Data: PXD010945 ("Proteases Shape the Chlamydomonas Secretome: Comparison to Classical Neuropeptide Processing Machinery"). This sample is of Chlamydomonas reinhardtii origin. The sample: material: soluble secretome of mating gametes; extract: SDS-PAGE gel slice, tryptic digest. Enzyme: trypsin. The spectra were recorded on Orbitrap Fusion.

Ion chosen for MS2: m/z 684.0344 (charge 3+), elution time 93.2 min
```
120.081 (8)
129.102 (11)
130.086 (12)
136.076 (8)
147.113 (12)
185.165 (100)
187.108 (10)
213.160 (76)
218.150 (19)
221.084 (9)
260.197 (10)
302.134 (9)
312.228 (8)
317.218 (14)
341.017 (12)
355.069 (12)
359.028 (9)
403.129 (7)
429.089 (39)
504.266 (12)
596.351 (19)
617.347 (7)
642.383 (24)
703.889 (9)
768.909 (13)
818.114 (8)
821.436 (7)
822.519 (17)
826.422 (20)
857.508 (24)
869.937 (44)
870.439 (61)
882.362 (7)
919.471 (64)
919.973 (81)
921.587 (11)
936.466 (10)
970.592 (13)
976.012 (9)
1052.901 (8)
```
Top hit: VLVSDMSSNFISKPIDVAK, 99%
Modifications: none | Molecular formula: C91H152N22O29S | Precursor mass error: -0.1 ppm | Share of listed intensity explained: 74% | From protein: Phosphoserine aminotransferase (CHLRE_07g331550v5, A8IH03) | Residues: 210-228 | Measured neutral mass: 2049.081 Da | Order not fixed by the main ion series: M6-F10, S12-K13, P14-D16
Marked peaks:
  147.113 y(1)
  218.150 y(2)
  317.218 y(3)
  642.383 y(6)
  857.508 y(8)
  970.592 y(9)
  768.909 y(14)++
  826.422 y(15)++
  869.937 y(16)++
  919.471 y(17)++
  976.012 y(18)++
  213.160 b(2)
  312.228 b(3)
  129.102 y(1)-H2O
  130.086 y(1)-NH3
  185.165 a(2)
  187.108 internal VS
  302.134 internal VSD
  120.081 F immonium
  870.439 y(16)++ M+1
  919.973 y(17)++ M+1